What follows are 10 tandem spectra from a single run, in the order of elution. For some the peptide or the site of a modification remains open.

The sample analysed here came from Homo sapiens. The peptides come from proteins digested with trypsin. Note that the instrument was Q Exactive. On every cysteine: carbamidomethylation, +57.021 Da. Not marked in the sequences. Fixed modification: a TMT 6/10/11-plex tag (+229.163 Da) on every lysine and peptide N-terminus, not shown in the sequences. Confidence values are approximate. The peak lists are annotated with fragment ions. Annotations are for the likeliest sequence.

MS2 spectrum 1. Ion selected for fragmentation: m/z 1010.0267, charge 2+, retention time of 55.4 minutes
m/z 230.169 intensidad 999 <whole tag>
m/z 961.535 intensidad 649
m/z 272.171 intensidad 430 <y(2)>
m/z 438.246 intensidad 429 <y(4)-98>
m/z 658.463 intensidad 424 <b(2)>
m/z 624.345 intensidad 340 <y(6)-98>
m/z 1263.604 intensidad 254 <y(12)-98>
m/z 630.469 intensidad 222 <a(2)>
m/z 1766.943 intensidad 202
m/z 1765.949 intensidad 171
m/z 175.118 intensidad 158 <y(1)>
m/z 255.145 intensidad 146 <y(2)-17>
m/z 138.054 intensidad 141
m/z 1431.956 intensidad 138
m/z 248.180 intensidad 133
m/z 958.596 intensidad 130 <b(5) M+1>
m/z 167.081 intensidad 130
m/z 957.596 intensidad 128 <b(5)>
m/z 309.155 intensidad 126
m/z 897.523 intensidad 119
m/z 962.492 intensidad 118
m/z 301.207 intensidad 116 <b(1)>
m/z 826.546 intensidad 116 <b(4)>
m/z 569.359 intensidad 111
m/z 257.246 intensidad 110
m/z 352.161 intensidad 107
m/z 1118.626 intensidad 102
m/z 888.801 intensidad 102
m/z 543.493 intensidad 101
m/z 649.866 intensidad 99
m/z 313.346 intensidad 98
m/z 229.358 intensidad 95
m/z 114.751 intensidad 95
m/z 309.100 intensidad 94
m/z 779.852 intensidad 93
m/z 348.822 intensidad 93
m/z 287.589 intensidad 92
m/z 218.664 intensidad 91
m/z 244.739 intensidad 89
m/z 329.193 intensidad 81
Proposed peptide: AKPAMPQDSVPS(+79.97)PR
Confidence in the match: very strong, 98%
Runners-up: none found
Calculated mass: 2018.0426 Da | Order not fixed by the main ion series: P3-A4, P6-S12

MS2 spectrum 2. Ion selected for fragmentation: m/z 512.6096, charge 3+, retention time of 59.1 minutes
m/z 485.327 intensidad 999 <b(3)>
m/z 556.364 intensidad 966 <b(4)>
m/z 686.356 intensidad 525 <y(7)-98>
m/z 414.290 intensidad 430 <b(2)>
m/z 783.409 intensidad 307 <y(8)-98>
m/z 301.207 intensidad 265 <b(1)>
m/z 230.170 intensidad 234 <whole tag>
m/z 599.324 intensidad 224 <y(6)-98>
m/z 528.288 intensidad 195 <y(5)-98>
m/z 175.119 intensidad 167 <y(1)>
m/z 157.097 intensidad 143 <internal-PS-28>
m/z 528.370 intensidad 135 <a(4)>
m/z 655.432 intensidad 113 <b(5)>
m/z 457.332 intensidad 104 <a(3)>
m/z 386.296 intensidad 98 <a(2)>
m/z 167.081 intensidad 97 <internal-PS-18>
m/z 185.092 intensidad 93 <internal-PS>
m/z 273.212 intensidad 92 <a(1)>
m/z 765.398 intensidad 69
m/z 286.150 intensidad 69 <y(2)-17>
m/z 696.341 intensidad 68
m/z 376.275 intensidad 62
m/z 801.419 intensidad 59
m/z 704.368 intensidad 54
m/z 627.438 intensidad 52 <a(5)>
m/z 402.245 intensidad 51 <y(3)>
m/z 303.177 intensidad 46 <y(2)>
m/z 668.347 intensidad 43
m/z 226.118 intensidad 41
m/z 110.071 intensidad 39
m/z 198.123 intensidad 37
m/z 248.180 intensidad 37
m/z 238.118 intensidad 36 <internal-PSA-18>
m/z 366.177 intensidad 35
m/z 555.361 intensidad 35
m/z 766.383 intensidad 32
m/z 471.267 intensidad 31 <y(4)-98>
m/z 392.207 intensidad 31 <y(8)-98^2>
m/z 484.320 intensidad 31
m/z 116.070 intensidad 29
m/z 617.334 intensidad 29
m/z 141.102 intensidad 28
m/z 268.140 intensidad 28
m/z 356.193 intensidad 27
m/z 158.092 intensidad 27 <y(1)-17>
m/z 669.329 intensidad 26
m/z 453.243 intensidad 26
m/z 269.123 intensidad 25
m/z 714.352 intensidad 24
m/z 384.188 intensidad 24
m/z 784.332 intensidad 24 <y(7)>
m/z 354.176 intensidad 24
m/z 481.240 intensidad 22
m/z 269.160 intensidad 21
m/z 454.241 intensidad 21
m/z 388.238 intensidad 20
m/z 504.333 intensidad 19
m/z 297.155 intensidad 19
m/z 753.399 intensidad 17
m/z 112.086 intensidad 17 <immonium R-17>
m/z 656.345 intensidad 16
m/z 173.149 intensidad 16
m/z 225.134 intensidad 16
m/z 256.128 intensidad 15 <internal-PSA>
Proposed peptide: ALAAVPSAGS(+79.97)VQR
Confidence in the match: very strong, 98%
Runners-up: none found
Calculated mass: 1534.8071 Da | Order not fixed by the main ion series: S7-S10

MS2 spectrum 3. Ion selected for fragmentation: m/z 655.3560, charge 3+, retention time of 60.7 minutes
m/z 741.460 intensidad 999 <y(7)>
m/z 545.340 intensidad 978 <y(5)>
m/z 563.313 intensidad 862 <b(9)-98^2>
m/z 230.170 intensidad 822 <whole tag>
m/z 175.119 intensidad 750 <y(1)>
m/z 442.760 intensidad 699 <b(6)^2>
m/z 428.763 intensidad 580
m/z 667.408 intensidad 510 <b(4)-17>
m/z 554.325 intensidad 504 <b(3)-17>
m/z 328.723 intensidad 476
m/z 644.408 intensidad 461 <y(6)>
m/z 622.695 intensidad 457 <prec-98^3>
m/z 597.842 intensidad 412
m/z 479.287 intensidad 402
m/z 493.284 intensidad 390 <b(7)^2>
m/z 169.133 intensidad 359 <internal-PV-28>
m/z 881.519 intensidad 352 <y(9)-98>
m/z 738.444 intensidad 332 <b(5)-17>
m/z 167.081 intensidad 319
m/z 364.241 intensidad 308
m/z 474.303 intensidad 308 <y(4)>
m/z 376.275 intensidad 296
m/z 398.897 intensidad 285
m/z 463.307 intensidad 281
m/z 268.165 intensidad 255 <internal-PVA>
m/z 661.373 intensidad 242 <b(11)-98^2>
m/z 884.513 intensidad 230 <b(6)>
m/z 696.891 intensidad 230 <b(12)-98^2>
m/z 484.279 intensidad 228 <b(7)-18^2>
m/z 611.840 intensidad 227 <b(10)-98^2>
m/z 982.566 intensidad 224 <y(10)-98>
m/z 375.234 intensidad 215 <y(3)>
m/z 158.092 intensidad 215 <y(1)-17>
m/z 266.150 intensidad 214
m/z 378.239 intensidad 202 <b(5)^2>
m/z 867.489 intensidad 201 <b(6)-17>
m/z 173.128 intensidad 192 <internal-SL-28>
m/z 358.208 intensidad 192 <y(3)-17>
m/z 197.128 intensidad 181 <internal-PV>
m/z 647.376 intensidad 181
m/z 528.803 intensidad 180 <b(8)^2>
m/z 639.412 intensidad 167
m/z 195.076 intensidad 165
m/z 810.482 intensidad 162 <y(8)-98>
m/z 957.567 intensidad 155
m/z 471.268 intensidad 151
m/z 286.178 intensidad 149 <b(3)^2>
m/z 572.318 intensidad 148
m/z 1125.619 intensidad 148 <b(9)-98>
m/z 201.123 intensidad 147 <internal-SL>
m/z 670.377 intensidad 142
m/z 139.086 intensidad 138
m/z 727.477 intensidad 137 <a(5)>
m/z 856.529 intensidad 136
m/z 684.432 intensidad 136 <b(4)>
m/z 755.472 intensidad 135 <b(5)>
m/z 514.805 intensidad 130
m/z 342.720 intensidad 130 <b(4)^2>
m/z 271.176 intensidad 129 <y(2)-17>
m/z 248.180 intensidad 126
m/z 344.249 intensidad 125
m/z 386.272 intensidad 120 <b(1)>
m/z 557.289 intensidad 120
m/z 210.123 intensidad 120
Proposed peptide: RQGLAETAS(+79.97)PVAVSLR
Confidence in the match: very strong, 99%
Runners-up: none found
Calculated mass: 1963.0455 Da | Order not fixed by the main ion series: Q2-G3, S14-L15

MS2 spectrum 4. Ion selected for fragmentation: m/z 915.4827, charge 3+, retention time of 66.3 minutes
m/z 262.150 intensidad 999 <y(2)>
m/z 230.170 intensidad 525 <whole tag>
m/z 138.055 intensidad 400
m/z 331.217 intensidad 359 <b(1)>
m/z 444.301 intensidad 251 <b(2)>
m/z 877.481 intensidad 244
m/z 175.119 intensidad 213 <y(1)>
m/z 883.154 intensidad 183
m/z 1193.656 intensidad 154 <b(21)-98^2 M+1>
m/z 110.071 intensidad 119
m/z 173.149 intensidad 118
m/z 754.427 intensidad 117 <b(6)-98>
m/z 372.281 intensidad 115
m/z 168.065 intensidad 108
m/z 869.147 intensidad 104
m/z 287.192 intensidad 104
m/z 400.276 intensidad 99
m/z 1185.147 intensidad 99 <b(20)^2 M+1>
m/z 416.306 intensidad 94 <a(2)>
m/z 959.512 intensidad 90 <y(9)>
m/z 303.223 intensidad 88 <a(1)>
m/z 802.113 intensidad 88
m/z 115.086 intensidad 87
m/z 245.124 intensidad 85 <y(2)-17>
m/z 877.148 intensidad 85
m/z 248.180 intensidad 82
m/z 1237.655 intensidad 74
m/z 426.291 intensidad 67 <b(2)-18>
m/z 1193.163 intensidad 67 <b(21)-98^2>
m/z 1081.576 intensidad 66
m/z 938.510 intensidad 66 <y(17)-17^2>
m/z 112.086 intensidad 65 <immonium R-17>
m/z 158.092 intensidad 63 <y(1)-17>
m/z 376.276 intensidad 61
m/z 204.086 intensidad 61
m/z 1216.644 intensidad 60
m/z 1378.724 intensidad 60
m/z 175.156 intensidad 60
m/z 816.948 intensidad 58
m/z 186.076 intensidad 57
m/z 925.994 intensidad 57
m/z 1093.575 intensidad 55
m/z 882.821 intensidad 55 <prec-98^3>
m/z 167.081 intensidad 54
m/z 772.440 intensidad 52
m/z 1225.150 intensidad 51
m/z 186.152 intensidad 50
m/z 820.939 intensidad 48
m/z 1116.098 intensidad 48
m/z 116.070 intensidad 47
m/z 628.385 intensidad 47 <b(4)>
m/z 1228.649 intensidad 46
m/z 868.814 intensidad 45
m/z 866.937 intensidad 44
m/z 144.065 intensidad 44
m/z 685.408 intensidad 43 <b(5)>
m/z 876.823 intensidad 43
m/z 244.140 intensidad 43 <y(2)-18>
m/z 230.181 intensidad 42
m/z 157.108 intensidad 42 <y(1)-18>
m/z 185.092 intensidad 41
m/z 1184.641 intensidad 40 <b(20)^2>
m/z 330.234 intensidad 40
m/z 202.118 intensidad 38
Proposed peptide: TLPSGS(+79.97)PRPGQLERPTSLALDSR
Confidence in the match: moderate, 75%
Runners-up: TLPSGSPRPGQLERPTS(+79.97)LALDSR - very weak, 5%; TLPSGSPRPGQLERPT(+79.97)SLALDSR - very weak, 5%

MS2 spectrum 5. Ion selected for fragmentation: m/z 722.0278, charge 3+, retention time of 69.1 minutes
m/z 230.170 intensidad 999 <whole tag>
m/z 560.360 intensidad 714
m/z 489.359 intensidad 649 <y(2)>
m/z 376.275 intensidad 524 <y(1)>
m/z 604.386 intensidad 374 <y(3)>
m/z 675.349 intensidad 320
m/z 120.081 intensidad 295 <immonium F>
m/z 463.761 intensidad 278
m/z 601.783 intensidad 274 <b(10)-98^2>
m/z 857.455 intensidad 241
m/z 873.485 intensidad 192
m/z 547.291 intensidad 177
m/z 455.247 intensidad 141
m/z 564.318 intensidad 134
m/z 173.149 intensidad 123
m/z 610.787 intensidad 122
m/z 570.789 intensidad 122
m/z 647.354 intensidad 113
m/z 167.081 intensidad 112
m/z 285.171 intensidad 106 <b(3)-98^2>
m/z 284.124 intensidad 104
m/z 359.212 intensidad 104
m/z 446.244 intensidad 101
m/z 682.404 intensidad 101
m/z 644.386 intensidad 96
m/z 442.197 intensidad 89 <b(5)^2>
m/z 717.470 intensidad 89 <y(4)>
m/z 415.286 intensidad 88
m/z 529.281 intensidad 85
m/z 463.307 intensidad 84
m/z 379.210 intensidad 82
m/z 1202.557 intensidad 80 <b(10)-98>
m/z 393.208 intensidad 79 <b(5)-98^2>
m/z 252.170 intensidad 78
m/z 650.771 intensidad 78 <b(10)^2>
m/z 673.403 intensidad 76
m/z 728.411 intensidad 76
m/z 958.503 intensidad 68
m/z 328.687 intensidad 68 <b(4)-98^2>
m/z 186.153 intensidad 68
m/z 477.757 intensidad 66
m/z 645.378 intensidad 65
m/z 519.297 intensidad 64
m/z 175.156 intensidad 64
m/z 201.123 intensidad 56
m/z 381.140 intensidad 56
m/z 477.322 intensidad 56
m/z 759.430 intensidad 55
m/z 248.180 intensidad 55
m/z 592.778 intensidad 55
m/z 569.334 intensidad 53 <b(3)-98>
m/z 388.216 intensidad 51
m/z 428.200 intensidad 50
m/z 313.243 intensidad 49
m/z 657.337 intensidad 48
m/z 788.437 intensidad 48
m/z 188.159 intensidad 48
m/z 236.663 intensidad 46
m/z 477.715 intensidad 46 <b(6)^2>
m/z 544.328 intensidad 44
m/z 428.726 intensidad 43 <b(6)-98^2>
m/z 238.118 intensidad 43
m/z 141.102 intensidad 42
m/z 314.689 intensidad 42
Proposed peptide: RNS(+79.97)SEASSGDFLDLK
Confidence in the match: strong, 90%
Runners-up: RNSS(+79.97)EASSGDFLDLK - very weak, 5%
Calculated mass: 2163.0615 Da | Order not fixed by the main ion series: R1-E5, S7-D10

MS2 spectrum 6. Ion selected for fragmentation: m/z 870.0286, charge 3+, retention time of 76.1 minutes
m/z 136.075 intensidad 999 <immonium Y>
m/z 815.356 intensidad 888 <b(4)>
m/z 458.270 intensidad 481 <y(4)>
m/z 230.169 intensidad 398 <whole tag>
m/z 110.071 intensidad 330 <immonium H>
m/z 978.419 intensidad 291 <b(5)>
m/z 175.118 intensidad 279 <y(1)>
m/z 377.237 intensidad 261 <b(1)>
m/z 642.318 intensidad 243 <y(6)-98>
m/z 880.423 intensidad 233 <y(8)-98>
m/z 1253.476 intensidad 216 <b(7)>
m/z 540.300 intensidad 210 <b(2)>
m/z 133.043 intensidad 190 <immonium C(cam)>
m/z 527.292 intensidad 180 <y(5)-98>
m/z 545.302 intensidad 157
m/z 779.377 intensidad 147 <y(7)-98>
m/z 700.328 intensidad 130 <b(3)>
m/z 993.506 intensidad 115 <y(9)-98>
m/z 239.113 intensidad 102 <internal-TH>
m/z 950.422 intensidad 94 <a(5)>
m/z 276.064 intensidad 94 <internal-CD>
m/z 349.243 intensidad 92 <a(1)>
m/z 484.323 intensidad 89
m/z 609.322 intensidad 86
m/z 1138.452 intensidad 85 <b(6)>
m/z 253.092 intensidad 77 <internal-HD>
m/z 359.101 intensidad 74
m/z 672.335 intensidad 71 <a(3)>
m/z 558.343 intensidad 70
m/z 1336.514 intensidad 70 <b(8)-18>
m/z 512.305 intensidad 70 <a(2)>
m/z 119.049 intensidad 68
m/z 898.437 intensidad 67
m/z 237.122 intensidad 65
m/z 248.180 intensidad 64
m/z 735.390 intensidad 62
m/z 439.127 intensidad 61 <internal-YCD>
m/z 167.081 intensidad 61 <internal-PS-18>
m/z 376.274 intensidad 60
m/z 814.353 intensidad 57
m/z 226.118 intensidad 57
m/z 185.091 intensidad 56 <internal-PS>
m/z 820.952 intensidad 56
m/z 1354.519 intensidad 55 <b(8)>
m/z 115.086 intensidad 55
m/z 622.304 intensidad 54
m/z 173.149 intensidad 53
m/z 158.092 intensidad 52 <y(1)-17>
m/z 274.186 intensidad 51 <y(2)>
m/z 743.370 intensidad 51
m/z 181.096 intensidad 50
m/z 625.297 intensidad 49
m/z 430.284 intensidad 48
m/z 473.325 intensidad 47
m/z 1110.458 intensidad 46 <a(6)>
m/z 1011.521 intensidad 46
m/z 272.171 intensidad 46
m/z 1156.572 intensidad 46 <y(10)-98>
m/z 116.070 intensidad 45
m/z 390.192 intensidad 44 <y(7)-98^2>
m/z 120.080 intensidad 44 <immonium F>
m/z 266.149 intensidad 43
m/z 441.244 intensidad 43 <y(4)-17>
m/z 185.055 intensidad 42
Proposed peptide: FYCDYCDTYLTHDS(+79.97)PSVR
Confidence in the match: very strong, 99%
Runners-up: none found
Calculated mass: 2607.0650 Da | Order not fixed by the main ion series: Y9-S14, P15-S16

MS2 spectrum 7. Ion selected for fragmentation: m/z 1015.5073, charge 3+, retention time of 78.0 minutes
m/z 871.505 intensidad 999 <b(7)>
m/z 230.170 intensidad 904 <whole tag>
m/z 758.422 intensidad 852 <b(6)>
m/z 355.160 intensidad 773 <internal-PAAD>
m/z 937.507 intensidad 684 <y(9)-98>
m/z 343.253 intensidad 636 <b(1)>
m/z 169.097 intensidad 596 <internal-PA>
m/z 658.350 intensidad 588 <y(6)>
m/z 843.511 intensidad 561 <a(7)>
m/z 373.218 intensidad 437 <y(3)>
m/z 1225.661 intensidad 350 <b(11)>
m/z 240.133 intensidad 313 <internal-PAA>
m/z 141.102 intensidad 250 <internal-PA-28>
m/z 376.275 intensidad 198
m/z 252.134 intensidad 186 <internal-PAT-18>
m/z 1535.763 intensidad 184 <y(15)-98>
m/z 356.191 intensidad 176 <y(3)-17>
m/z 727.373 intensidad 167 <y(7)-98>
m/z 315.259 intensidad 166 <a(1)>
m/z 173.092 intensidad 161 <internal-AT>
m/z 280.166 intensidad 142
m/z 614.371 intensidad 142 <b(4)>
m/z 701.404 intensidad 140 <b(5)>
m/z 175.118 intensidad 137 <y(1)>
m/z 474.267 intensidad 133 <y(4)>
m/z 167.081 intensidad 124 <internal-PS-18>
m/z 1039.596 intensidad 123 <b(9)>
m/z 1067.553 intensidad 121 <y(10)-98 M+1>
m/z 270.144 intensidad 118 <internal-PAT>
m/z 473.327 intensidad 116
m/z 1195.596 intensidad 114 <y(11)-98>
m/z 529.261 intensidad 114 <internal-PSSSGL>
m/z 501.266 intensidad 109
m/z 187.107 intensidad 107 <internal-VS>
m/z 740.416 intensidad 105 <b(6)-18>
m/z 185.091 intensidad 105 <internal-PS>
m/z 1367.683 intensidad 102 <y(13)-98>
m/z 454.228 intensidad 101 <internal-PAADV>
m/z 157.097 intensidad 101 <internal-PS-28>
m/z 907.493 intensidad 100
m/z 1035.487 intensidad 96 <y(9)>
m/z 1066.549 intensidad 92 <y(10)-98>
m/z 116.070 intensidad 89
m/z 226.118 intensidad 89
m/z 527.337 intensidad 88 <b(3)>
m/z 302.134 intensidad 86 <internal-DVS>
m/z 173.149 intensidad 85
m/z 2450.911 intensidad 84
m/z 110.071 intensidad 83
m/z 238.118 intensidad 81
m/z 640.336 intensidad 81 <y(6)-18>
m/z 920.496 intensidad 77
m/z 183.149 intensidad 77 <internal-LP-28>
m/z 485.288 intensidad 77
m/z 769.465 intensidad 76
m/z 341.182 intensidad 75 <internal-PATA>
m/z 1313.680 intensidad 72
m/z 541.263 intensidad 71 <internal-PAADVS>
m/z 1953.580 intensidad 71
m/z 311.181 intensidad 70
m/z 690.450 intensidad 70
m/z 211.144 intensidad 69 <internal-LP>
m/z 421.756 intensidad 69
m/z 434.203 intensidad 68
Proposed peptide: LPSSSGLPAADVSPATAEEPLS(+79.97)PSTPTR
Confidence in the match: very strong, 98%
Runners-up: none found
Calculated mass: 3043.4954 Da | Order not fixed by the main ion series: P2-S3, P8-A9, A10-D11, V12-E19, P20-S22, P23-S24, P26-T27

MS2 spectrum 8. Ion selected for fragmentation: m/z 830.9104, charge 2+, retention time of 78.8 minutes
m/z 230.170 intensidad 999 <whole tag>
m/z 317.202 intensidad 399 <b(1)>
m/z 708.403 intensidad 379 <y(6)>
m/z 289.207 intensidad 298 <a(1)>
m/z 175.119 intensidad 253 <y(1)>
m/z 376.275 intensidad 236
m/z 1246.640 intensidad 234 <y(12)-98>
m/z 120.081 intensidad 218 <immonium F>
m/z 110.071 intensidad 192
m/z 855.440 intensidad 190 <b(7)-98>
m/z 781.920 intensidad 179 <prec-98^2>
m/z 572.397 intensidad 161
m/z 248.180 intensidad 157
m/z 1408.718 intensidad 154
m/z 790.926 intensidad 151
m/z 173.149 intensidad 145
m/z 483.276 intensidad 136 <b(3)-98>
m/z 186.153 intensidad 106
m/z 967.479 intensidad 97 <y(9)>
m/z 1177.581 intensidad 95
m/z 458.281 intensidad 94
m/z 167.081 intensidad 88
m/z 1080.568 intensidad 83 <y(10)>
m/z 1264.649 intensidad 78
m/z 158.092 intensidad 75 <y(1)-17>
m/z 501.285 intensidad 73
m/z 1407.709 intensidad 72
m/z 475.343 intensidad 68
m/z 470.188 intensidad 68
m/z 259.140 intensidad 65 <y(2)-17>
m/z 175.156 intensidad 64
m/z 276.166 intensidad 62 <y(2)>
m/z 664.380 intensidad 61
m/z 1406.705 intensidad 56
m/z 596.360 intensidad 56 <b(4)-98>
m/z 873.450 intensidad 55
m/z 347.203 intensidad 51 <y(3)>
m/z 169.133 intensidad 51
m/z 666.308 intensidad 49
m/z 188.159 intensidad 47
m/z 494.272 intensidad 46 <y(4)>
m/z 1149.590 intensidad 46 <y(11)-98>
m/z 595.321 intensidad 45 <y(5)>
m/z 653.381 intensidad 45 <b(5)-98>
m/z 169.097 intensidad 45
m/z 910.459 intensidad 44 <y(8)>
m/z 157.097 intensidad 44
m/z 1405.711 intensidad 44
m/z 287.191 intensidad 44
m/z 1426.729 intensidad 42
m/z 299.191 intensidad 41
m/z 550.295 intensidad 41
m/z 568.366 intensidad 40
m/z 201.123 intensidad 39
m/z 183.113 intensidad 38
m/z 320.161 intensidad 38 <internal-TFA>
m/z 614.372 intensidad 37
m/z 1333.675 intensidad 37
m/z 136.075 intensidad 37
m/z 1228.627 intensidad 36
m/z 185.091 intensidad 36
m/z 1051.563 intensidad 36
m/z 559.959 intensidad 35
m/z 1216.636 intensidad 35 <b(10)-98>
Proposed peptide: SPS(+79.97)LGSDLTFATR
Confidence in the match: strong, 95%
Runners-up: none found
Calculated mass: 1659.8072 Da | Order not fixed by the main ion series: P2-S3, S6-D7

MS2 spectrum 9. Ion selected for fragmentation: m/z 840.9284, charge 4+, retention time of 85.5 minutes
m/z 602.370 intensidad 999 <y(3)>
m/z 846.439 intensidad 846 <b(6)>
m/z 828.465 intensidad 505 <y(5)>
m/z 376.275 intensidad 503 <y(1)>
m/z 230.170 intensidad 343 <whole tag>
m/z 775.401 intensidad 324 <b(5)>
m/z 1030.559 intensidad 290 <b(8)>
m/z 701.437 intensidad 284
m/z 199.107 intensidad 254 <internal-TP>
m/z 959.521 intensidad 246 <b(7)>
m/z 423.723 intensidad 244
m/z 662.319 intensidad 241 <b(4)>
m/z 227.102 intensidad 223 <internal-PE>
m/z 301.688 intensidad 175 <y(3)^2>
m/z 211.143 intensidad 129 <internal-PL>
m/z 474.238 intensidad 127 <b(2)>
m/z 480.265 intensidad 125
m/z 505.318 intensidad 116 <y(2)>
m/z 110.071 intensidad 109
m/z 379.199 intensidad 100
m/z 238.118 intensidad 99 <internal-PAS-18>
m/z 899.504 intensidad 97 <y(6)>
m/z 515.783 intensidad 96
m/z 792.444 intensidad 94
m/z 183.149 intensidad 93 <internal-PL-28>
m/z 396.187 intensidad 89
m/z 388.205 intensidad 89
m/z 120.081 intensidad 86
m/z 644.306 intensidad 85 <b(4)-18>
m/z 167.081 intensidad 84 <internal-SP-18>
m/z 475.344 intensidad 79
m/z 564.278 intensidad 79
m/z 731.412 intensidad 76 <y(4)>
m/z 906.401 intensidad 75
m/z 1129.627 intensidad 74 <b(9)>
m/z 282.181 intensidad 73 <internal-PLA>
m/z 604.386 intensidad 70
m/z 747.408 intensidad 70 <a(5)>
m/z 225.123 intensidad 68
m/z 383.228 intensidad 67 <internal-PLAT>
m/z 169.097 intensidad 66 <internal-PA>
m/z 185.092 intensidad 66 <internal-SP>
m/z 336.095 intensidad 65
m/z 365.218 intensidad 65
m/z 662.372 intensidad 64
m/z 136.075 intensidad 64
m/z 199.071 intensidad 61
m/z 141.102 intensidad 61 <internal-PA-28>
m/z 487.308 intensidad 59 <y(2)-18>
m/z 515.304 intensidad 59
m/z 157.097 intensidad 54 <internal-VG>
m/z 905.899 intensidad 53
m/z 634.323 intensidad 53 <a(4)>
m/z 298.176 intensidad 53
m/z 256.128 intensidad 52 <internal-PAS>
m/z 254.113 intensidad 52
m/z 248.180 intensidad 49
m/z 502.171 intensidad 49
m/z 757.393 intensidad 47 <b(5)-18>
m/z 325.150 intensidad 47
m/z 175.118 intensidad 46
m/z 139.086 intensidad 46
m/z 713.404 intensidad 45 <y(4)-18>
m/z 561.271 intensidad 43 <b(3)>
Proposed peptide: EDSTLALAVGSES(+79.97)PLATPASPSAAPEPEK
Confidence in the match: very weak, 35%
Runners-up: EDSTLALAVGSESPLATPAS(+79.97)PSAAPEPEK - very weak, 25%; EDSTLALAVGSESPLAT(+79.97)PASPSAAPEPEK - very weak, 20%; EDSTLALAVGS(+79.97)ESPLATPASPSAAPEPEK - very weak, 10%

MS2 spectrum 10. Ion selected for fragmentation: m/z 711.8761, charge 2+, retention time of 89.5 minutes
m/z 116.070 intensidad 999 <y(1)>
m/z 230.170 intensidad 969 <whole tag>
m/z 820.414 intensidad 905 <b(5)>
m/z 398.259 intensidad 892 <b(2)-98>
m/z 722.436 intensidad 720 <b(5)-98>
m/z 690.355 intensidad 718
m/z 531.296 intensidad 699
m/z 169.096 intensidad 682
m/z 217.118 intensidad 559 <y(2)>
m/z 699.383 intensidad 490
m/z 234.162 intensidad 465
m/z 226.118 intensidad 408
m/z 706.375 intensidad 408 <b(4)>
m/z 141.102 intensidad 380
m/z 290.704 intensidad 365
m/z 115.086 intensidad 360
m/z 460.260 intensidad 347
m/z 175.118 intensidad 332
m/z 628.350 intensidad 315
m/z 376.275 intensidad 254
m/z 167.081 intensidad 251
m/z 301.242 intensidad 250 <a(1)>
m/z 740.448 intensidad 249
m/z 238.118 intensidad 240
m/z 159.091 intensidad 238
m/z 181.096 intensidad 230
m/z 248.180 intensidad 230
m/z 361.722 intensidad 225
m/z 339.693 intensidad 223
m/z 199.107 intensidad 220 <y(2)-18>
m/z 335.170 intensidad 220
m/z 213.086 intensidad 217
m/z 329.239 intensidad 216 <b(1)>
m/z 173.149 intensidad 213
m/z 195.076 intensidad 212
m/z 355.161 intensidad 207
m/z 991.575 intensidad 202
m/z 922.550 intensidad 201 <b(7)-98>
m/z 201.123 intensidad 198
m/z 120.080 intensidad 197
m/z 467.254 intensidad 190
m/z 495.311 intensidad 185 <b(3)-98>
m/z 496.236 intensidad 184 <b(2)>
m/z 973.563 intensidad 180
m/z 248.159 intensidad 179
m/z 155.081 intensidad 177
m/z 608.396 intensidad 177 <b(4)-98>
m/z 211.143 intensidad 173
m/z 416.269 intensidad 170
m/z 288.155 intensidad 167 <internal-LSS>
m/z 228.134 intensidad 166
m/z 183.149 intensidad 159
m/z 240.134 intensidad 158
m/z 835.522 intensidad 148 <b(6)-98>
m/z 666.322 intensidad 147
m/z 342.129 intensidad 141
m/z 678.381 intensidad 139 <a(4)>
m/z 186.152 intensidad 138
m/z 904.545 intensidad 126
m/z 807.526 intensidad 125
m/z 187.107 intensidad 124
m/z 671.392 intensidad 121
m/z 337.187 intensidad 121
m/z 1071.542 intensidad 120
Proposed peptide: VS(+79.97)PLNLSSVTP
Confidence in the match: very strong, 99%
Runners-up: none found
Calculated mass: 1421.7370 Da | Order not fixed by the main ion series: P3-L4, L6-V9